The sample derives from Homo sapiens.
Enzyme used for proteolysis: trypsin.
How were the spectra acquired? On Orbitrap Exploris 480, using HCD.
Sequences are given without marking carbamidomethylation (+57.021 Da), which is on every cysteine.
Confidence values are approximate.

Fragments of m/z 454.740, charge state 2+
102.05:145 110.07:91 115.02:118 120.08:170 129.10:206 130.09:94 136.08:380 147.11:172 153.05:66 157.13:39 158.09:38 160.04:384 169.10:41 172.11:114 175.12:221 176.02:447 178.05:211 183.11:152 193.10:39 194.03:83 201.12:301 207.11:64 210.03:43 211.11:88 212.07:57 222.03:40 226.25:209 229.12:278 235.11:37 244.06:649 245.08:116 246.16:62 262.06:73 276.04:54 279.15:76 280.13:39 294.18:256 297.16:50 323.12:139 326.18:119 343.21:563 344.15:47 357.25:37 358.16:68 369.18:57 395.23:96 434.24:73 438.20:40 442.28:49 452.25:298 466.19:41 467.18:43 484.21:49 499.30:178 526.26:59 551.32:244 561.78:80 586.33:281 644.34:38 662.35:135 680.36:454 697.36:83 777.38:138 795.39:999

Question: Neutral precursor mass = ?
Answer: Mass (neutral) 907.465 Da, computed as (m/z − 1.00728) × 2.

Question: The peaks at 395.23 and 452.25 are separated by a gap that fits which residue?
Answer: The observed gap, 57.02, agrees with the residue mass of glycine (G), 57.02.

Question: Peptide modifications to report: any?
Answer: No, nothing to report.

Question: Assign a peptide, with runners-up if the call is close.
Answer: IDEVGTFK
Estimated confidence: 0.99

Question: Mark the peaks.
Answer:
m/z 102.05: immonium E
m/z 120.08: immonium F
m/z 129.10: y1-H2O
m/z 130.09: y1-NH3
m/z 147.11: y1
m/z 201.12: a2
m/z 211.11: b2-H2O
m/z 229.12: b2
m/z 294.18: y2
m/z 344.15: internal-DEV
m/z 358.16: b3
m/z 395.23: y3
m/z 434.24: y4-H2O
m/z 452.25: y4
m/z 551.32: y5
m/z 662.35: y6-H2O
m/z 680.36: y6
m/z 777.38: y7-H2O
m/z 795.39: y7

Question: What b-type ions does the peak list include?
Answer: b2 and b3.

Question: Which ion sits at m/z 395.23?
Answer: That's y3 at m/z 395.23, in other words the last 3 residues (TFK), charge 1+.

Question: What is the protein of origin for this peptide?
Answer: Myelin protein P0 (MPZ, P25189), residues 89 to 96.